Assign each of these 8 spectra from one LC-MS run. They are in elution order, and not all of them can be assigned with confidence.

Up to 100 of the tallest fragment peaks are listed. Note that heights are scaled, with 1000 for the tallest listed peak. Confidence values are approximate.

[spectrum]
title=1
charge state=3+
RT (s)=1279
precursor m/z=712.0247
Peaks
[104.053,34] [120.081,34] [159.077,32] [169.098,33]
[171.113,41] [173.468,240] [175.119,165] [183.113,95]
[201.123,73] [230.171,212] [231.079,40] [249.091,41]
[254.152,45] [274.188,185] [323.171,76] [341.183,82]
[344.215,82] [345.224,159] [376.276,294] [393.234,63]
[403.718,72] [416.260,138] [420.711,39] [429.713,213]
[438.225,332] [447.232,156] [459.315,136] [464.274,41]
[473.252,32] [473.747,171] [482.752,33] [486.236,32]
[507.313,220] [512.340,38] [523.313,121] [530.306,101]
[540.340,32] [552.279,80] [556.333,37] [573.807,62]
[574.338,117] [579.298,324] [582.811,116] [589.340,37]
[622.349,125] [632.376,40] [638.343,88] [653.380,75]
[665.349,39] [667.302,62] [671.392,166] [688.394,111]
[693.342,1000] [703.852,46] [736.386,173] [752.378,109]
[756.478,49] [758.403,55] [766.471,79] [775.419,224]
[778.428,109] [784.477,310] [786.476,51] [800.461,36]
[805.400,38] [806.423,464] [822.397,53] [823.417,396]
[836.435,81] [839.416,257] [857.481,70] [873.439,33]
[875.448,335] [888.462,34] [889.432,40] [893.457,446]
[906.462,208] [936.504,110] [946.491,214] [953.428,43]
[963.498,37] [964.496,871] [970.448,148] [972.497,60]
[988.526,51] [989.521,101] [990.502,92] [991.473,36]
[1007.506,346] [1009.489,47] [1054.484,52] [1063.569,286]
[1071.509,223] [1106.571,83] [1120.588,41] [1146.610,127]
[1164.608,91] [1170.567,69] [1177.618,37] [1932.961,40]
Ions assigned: 104.053 is immonium M; 159.077 is int SA; 171.113 is int AV; 183.113 is int IS-H2O; 201.123 is int IS; 230.171 is whole tag; 376.276 is y1; 393.234 is b1; 459.315 is y2-CH4SO; 464.274 is b2; 523.313 is y2; 579.298 is b3; 638.343 is y3; 665.349 is a4; 693.342 is b4; 752.378 is y4; 775.419 is y5-CH4SO; 778.428 is a5; 806.423 is b5; 822.397 is y5-NH3; 839.416 is y5; 875.448 is b6-H2O; 893.457 is b6; 906.462 is y6-CH4SO; 936.504 is a7; 946.491 is b7-H2O; 953.428 is y6-NH3; 964.496 is b7; 970.448 is y6; 1007.506 is y7-CH4SO; 1054.484 is y7-NH3; 1063.569 is b8; 1071.509 is y7; 1106.571 is y8-CH4SO; 1146.610 is b9-H2O; 1164.608 is b9; 1170.567 is y8; 1177.618 is y9-CH4SO
Candidate: (tmt)-YADNISAVTMSNDM(ox)K(tmt) (prob. 65%) / (tmt)-YADNISAVTM(ox)SNDMK(tmt) (prob. 35%)
Protein match: Ion transport domain-containing protein (CHLRE_10g434600v5, A0A2K3DA34)
Observed mass: 2133.052 Da
Likely co-fragmented peptide: (tmt)-VGTSFDQPTDGPAGSTVLR (3+, m/z 712.04): 175.119 is y1; 574.338 is b4; 632.376 is y6; 800.461 is y8; 836.435 is b6; 857.481 is y9

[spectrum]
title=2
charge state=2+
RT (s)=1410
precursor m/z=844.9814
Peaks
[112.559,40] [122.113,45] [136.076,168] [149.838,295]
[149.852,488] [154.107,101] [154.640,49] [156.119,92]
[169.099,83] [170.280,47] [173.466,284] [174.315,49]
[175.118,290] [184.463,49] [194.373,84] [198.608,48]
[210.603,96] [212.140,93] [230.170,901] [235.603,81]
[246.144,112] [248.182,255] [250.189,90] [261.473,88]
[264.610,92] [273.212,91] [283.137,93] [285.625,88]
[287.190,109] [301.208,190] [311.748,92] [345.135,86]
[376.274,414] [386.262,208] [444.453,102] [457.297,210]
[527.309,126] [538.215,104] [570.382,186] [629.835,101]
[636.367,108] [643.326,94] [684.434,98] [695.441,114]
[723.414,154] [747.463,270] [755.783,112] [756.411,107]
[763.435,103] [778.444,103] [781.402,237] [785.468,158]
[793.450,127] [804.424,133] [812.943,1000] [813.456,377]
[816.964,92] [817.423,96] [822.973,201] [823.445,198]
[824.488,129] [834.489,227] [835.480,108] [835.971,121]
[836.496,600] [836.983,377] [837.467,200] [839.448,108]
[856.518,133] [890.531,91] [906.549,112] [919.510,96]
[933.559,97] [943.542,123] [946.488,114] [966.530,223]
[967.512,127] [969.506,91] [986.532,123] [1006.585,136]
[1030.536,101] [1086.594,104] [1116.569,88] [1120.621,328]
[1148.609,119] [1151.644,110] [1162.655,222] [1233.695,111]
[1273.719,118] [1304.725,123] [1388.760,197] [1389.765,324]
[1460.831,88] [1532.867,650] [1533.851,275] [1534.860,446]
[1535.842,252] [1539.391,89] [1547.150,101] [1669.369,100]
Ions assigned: 175.118 is y1; 230.170 is whole tag; 273.212 is a1; 301.208 is b1; 527.309 is b3; 723.414 is b5; 756.411 is y8; 835.971 is p-H2O++; 933.559 is b7; 966.530 is y10; 1162.655 is y12; 1273.719 is b11; 1388.760 is y14; 1389.765 is y14 M+1
Candidate: (tmt)-APEPVPLPGADVAAR (prob. 45%)
Observed mass: 1687.948 Da

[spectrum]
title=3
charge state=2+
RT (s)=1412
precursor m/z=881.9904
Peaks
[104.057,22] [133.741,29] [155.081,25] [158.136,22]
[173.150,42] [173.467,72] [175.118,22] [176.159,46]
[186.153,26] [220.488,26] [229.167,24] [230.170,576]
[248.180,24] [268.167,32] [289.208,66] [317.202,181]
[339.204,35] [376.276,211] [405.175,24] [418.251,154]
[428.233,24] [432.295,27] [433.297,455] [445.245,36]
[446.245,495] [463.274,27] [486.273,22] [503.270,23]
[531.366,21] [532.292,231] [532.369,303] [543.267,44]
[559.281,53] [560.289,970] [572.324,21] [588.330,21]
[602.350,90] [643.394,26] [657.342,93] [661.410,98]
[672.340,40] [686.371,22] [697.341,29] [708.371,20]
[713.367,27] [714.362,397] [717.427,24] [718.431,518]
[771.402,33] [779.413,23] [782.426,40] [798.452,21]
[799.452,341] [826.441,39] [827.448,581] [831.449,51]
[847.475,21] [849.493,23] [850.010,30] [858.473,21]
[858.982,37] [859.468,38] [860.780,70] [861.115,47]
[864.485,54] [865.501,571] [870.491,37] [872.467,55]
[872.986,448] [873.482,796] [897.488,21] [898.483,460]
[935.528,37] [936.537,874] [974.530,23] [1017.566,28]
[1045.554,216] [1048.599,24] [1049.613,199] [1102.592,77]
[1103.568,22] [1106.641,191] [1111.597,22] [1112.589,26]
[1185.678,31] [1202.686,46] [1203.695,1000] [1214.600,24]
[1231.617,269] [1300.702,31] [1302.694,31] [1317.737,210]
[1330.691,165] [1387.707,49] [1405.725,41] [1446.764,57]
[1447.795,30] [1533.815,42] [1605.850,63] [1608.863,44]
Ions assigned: 155.081 is int PG; 230.170 is whole tag; 268.167 is int PGI; 289.208 is a1; 317.202 is b1; 339.204 is int PGIA; 376.276 is y1; 405.175 is int AFGE; 418.251 is a2; 428.233 is b2-H2O; 433.297 is y2; 446.245 is b2; 486.273 is int PGIAF; 532.292 is a3; 532.369 is y3; 543.267 is b3-NH3; 560.289 is b3; 602.350 is y10++; 643.394 is y4-H2O; 657.342 is b4; 661.410 is y4; 686.371 is a5; 697.341 is b5-NH3; 714.362 is b5; 718.431 is y5; 799.452 is a6; 827.448 is b6; 865.501 is y6; 870.491 is a7; 872.986 is p-H2O++; 873.482 is p-NH3++; 898.483 is b7; 936.537 is y7; 1045.554 is b8; 1049.613 is y8; 1106.641 is y9; 1185.678 is y10-H2O; 1203.695 is y10; 1214.600 is b10-NH3; 1231.617 is b10; 1300.702 is y11-NH3; 1302.694 is a11; 1317.737 is y11; 1330.691 is b11; 1387.707 is b12
Candidate: (tmt)-SENPGIAFGEVGK(tmt) (prob. 99%)
Modifications: a TMT 6/10/11-plex tag on the N-terminus and a TMT 6/10/11-plex tag on K13
Protein match: Uncharacterized protein (CHLRE_06g261450v5, A8HXE1)
Observed mass: 1761.966 Da

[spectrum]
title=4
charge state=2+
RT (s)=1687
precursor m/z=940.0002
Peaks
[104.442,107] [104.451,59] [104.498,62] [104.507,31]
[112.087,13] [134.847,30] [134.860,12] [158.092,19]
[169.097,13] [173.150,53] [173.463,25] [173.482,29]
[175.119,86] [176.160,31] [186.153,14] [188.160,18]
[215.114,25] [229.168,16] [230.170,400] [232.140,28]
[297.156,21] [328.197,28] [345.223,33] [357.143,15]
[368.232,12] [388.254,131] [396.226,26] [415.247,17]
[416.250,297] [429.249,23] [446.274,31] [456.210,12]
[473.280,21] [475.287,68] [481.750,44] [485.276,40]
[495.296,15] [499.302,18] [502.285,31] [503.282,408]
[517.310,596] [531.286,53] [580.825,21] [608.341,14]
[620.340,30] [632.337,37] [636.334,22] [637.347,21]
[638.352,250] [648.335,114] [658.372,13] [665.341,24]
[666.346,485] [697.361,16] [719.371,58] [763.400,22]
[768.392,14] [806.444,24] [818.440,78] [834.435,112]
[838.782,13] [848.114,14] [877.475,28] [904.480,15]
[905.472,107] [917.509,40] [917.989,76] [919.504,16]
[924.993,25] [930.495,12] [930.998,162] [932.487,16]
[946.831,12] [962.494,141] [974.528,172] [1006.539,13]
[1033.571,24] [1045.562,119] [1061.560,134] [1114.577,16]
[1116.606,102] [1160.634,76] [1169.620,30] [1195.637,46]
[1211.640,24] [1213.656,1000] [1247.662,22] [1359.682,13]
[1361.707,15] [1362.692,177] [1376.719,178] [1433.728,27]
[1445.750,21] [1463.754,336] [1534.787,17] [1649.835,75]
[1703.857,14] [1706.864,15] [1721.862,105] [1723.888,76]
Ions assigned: 112.087 is immonium R-NH3; 158.092 is y1-NH3; 169.097 is int PA; 175.119 is y1; 215.114 is y2-NH3; 230.170 is whole tag; 232.140 is y2; 297.156 is int PAAG; 328.197 is y3-NH3; 345.223 is y3; 388.254 is a1; 396.226 is int PAAGV; 416.250 is b1; 429.249 is y4-NH3; 446.274 is y4; 475.287 is a2; 485.276 is b2-H2O; 495.296 is int PAAGVV; 499.302 is y5-H2O; 503.282 is b2; 517.310 is y5; 632.337 is y6; 638.352 is a3; 648.335 is b3-H2O; 666.346 is b3; 719.371 is y7; 763.400 is b4; 806.444 is a5; 818.440 is y8; 834.435 is b5; 877.475 is a6; 905.472 is b6; 917.509 is y9; 930.998 is p-H2O++; 962.494 is b7; 974.528 is y10; 1033.571 is a8; 1045.562 is y11; 1061.560 is b8; 1116.606 is y12; 1160.634 is b9; 1195.637 is y13-H2O; 1213.656 is y13; 1247.662 is b10; 1359.682 is y14-NH3; 1362.692 is b11; 1376.719 is y14; 1433.728 is b12; 1445.750 is y15-H2O; 1463.754 is y15; 1534.787 is b13
Candidate: (tmt)-WSYPAAGVVSDATLGR (prob. 99%)
Modifications: a TMT 6/10/11-plex tag on the N-terminus
Protein match: Flagellar associated protein (CHLRE_12g544450v5, A0A2K3D6N5)
Observed mass: 1877.986 Da

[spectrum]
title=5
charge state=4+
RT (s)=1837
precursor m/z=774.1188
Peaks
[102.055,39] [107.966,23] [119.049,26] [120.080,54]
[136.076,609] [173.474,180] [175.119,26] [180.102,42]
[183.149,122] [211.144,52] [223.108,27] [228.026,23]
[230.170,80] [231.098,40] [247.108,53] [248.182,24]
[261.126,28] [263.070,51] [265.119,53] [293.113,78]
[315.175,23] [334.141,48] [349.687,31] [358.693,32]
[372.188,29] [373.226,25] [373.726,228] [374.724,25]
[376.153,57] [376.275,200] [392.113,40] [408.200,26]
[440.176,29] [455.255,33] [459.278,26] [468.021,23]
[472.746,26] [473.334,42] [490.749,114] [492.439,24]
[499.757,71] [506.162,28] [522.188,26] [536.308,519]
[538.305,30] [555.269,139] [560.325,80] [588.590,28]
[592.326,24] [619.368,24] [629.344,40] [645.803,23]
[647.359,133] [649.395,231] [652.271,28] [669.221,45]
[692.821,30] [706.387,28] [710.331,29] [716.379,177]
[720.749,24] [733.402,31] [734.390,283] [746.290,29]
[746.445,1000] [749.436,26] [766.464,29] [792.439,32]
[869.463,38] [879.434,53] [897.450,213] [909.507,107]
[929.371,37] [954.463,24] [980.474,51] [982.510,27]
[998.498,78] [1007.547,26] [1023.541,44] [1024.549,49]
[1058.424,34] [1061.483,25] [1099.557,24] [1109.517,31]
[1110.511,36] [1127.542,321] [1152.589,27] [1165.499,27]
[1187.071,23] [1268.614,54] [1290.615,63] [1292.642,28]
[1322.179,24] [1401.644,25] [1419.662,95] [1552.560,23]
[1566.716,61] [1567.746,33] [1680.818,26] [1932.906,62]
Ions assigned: 102.055 is immonium E; 120.080 is immonium F; 136.076 is immonium Y; 183.149 is int PL-CO; 211.144 is int PL; 230.170 is whole tag; 231.098 is int TE; 247.108 is int YT-H2O; 261.126 is int LM(ox); 263.070 is int M(ox)D; 265.119 is int YT; 293.113 is int EY; 373.726 is y4++; 376.153 is int LM(ox)D; 376.275 is y1; 392.113 is int M(ox)DE; 455.255 is y5++; 459.278 is b3; 522.188 is int DENY; 536.308 is y2; 560.325 is b4; 629.344 is b5-H2O; 647.359 is b5; 649.395 is y3; 716.379 is b6-H2O; 734.390 is b6; 746.445 is y4; 869.463 is a7; 879.434 is b7-H2O; 897.450 is b7; 909.507 is y5; 980.474 is b8-H2O; 998.498 is b8; 1023.541 is y6; 1024.549 is y6 M+1; 1109.517 is b9-H2O; 1127.542 is b9; 1152.589 is y7; 1290.615 is b10; 1401.644 is b11-H2O; 1419.662 is b11; 1566.716 is b12
Candidate: (tmt)-GATTSSYTEYEFLM(ox)DENYPLC(cam)K(tmt) (prob. 99%)
Modifications: a TMT 6/10/11-plex tag on the N-terminus, oxidation on M14, carbamidomethylation on C21 and a TMT 6/10/11-plex tag on K22
Protein match: Uncharacterized protein (CHLRE_08g368850v5, A8J460)
Observed mass: 3092.446 Da

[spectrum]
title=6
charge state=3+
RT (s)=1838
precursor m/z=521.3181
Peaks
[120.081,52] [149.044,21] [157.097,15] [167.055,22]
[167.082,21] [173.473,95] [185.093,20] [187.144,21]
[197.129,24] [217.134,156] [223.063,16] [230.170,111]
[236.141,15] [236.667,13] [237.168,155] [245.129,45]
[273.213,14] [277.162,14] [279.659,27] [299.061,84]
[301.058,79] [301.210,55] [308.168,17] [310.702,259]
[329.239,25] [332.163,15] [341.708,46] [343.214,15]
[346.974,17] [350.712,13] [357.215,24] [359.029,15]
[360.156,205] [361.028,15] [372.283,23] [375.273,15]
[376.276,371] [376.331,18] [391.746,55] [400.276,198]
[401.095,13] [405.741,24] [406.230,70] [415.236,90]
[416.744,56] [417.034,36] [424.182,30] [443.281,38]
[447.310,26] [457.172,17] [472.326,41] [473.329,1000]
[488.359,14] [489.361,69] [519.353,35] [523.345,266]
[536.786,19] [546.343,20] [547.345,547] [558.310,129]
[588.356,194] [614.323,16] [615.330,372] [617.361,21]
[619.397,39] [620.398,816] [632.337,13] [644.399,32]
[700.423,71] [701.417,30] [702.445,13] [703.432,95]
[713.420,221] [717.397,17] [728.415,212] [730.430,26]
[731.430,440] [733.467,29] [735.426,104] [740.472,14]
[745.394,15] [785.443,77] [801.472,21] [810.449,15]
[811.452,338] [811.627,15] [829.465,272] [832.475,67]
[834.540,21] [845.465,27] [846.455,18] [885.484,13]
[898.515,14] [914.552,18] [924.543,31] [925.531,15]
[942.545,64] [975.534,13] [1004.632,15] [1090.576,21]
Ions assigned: 120.081 is immonium F; 230.170 is whole tag; 310.702 is y3++; 329.239 is b1; 376.276 is y1; 443.281 is b2; 523.345 is y2; 558.310 is b3; 615.330 is b4; 617.361 is y9++; 620.398 is y3; 700.423 is a5; 728.415 is b5; 801.472 is a6; 811.452 is b6-H2O; 829.465 is b6; 834.540 is y5; 914.552 is a7; 924.543 is b7-H2O; 925.531 is b7-NH3; 942.545 is b7; 1004.632 is y7
Candidate: (tmt)-VNDGITLPFK(tmt) (prob. 99%)
Modifications: a TMT 6/10/11-plex tag on the N-terminus and a TMT 6/10/11-plex tag on K10
Protein match: Uncharacterized protein (CHLRE_16g685277v5, A8JA80)
Observed mass: 1560.932 Da
Likely co-fragmented peptide: (tmt)-AVFPSPFDPK(tmt) (3+, m/z 521.64): 400.276 is b2; 473.329 is y2; 547.345 is b3; 588.356 is y3; 644.399 is b4; 731.430 is b5; 735.426 is y4; 832.475 is y5; 1090.576 is b8

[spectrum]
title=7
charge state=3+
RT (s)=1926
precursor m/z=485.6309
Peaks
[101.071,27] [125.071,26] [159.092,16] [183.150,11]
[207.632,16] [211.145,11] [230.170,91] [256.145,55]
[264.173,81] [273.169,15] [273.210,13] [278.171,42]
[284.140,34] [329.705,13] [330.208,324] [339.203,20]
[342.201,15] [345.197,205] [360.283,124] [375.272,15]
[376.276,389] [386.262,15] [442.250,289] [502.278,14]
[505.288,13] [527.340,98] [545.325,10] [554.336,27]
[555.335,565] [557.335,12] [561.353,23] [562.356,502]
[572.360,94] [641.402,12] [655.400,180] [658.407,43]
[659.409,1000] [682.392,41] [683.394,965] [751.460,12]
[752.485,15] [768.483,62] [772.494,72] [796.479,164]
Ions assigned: 101.071 is immonium Q; 159.092 is immonium W; 183.150 is int PL-CO; 211.145 is int PL; 230.170 is whole tag; 256.145 is int PW-CO; 273.169 is y2-NH3++; 284.140 is int PW; 330.208 is y3++; 339.203 is int PLQ; 345.197 is b1; 376.276 is y1; 442.250 is b2; 527.340 is a3; 545.325 is y2-NH3; 555.335 is b3; 562.356 is y2; 641.402 is y3-H2O; 655.400 is a4; 659.409 is y3; 683.394 is b4; 768.483 is a5; 772.494 is y4; 796.479 is b5
Candidate: (tmt)-DPLQLPWK(tmt) (prob. 99%)
Modifications: a TMT 6/10/11-plex tag on the N-terminus and a TMT 6/10/11-plex tag on K8
Protein match: Glyceraldehyde-3-phosphate dehydrogenase A, chloroplastic (GAPA, P50362)
Observed mass: 1453.871 Da

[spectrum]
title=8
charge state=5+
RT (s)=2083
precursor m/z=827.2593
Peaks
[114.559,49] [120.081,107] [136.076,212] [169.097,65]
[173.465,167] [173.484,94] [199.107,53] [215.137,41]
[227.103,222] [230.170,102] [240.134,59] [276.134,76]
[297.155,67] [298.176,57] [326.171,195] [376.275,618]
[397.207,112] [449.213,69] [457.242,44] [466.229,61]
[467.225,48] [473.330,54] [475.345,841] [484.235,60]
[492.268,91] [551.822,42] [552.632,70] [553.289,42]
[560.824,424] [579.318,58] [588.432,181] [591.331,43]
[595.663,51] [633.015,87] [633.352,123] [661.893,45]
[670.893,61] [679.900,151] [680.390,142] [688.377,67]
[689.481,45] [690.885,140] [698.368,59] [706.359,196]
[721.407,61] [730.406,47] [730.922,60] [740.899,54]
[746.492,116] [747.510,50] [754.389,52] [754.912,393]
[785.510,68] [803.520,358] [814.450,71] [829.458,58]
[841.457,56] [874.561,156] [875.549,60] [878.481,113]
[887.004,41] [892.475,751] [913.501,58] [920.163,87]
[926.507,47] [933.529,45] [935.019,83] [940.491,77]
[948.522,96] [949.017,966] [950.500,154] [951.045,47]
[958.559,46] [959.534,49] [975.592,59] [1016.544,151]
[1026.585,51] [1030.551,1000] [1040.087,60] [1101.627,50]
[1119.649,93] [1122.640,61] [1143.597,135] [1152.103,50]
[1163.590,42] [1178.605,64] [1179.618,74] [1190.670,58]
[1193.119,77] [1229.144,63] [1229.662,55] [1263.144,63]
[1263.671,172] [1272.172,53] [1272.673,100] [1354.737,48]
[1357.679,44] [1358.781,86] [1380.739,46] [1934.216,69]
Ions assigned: none
Candidate: unknown
Observed mass: 4131.260 Da

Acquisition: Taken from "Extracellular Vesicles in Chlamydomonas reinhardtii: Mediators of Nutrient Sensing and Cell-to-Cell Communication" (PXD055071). The sample material stems from Chlamydomonas reinhardtii. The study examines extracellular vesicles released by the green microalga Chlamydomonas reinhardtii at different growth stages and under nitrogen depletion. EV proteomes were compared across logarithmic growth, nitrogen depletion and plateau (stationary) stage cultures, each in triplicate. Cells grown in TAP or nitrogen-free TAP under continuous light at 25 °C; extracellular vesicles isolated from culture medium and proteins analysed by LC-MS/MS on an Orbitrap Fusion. The sample: material: extracellular vesicles from culture medium. enzyme=trypsin. Measured on Orbitrap Fusion (HCD).